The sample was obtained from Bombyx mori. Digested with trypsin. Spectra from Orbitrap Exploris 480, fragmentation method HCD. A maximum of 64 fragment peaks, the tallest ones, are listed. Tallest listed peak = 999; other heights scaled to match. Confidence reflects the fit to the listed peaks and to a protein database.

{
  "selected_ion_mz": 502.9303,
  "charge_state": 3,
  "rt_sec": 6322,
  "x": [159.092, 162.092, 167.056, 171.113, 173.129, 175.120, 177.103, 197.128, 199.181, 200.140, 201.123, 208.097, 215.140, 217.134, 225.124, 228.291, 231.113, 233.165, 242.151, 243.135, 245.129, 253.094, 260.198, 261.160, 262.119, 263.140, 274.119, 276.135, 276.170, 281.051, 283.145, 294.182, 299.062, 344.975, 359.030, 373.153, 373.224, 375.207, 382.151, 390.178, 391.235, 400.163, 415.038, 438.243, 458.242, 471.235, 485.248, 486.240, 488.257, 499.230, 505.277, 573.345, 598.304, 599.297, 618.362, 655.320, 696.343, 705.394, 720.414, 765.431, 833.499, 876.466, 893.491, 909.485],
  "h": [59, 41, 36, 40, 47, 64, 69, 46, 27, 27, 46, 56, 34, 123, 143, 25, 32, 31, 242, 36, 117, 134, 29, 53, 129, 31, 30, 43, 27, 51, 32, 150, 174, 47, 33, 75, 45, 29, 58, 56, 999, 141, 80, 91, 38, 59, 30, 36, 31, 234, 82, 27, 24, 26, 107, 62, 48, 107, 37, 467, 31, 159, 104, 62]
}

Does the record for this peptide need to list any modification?
Nope.

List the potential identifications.
1. HDFVVGFSINPFK (very strong, 99%)

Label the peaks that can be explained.
294.182: y2+, 391.235: y3+, 505.277: y4+, 618.362: y5+, 705.394: y6+, 909.485: y8+, 253.094: b2+, 400.163: b3+, 499.230: b4+, 598.304: b5+, 655.320: b6+, 276.170: y2-H2O+, 373.224: y3-H2O+, 382.151: b3-H2O+, 471.235: a4+

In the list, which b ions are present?
b2, b3, b4, b5 and b6.

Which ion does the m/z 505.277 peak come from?
The identity of the m/z 505.277 peak is y4+: the last 4 residues (NPFK), charge 1+.